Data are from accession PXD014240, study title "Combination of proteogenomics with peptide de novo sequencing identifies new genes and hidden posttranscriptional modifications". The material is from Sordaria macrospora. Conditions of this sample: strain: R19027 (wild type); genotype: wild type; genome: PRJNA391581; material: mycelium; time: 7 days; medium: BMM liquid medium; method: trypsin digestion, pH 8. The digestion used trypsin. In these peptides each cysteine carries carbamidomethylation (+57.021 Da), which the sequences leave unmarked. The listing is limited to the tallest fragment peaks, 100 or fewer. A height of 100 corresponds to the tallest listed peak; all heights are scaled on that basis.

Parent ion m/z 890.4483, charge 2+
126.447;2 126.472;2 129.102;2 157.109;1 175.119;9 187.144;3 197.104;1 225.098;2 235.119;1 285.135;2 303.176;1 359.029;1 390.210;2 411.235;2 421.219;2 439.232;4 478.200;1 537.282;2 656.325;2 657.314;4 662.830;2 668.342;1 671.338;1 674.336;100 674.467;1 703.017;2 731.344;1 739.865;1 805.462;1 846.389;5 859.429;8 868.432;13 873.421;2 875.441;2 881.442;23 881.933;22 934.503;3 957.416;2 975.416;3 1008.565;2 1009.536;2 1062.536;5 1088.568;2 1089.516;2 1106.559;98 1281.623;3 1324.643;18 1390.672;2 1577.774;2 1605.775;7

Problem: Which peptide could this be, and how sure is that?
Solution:
1) TISHPLREGDHFSQR	very high, 99%

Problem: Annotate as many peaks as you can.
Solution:
y1 175.12
y2 303.18
y3 390.21
y4 537.28
y5 674.34
y7 846.39
y8 975.42
y11++ 671.34
y12++ 739.87
b4 439.23
b7 805.46
b8 934.50
b10 1106.56
b12 1390.67
b14 1605.78
y1-H2O 157.11
y5-H2O 656.33
y5-NH3 657.31
y8-H2O 957.42
y11-NH3 1324.64
y11-NH3++ 662.83
y12-NH3++ 731.34
b4-H2O 421.22
b10-H2O 1088.57
b10-NH3 1089.52
a2 187.14
a4 411.24
a14 1577.77
precursor-H2O++ 881.44
precursor-NH3++ 881.93
int(SH-CO) 197.10
int(SH) 225.10
int(HP) 235.12
int(HF) 285.14